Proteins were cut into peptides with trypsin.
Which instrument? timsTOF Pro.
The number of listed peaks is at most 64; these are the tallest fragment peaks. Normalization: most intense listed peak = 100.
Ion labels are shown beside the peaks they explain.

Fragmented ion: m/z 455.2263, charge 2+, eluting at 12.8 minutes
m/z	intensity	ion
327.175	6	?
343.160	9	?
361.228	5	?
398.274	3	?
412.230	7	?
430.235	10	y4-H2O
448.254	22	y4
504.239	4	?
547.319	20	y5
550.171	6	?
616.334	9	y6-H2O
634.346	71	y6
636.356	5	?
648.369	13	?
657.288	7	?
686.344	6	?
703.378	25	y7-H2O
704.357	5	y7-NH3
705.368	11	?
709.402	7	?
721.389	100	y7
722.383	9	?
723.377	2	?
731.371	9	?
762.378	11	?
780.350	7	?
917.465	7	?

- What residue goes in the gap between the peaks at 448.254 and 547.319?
  The peaks are 99.065 apart, matching valine (V) with residue mass 99.068.

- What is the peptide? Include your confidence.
  1. GMSSVSSVR (0.99)

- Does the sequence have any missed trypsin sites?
  No site was missed.

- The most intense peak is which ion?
  Ion y7 is the peak at m/z 721.389: the last 7 residues (SSVSSVR), charge 1+.